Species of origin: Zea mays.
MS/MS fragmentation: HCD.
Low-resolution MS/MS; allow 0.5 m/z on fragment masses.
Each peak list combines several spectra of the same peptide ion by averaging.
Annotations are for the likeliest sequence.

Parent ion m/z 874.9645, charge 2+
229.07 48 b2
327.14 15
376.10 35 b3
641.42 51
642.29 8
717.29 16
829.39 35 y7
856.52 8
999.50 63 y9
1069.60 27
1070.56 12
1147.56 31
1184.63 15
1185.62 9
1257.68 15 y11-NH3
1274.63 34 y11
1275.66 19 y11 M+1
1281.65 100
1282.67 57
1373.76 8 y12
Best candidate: VEFVQFGILSPDEIR [0.90]
Mods: none | Chemical formula: C81H125N19O24 | Share of listed intensity explained: 42% | Bond coverage: 5 of 14 | Residues whose order the peaks leave open: V1-E2, Q5-F6, G7-I8, L9-R15